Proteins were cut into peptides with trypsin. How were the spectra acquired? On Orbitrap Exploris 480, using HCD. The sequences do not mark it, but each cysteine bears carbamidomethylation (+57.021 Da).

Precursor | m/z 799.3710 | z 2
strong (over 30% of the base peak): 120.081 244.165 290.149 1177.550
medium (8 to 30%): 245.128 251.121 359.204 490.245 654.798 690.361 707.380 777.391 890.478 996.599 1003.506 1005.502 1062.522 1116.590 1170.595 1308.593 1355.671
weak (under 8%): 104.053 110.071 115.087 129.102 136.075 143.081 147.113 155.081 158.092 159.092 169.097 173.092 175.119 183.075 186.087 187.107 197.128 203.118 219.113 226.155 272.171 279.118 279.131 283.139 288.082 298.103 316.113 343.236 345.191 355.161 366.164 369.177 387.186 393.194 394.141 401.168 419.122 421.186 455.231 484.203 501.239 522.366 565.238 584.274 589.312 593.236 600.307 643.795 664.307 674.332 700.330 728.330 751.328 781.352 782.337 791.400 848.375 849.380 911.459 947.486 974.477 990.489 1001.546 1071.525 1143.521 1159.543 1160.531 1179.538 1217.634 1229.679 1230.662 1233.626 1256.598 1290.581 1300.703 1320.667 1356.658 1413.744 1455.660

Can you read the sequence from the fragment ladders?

The precursor at m/z 799.3710 with charge 2+ has a neutral mass of 1596.727 Da.

y ladder, read from the C-terminal end, beginning with water plus a proton (19.018):
y1 175.119: +156.101 = R
y2 272.171: +97.052 = P
y3 359.204: +87.033 = S
y4 490.245: +131.041 = M
y5 589.312: +99.067 = V
y6 690.361: +101.049 = T
y7 777.391: +87.030 = S
y8 890.478: +113.087 = L/I
y9 1005.502: +115.024 = D
y10 1062.522: +57.020 = G
y11 1177.550: +115.028 = a gap consistent with D
y12 1308.593: +131.043 = M
y13 1455.660: +147.067 = F
Spacing between the final y ion and MH+: 142.07 = a gap consistent with A + A

Reading the b ions from the N-terminus, with a proton (1.007) as the start:
b2 143.081: +142.074 = a gap consistent with A + A
b3 290.149: +147.068 = F
b4 421.186: +131.037 = M
b6 593.236: +172.050 = a mass that would fit D + G

Reading, N- to C-terminus: {142.074}FM{115.028}GDLSTVMSPR (unresolved stretches are given as masses). Read L as L or I.

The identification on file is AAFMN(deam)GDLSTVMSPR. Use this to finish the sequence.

142.074: AA, 142.074 by calculation
115.028: N(deam), 115.027 by calculation
Calculated mass 1596.728 Da; observed 1596.727 Da.

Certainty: confident, 99%
Fragment ions:
ion	m/z
y1 +R	175.119
y2 +P	272.171
y3 +S	359.204
y4 +M	490.245
y5 +V	589.312
y6 +T	690.361
y7 +S	777.391
y8 +L	890.478
y9 +D	1005.502
y10 +G	1062.522
y11 +N(deam)	1177.550
y12 +M	1308.593
y12^2	654.798
y13 +F	1455.660
y13^2	728.330
b2 +AA	143.081
b3 +F	290.149
b4 +M	421.186
b6 +N(deam)G	593.236
y1-NH3	158.092
y11-H2O	1159.543
y11-NH3	1160.531
y12-H2O	1290.581
a2	115.087
a4	393.194
int(AF)	219.113
int(FM-CO)	251.121
int(FM)	279.118
int(N(deam)GD)	288.082
int(FMN(deam))	394.141
int(N(deam)GDL)	401.168
int(MN(deam)GD)	419.122
M immonium	104.053
F immonium	120.081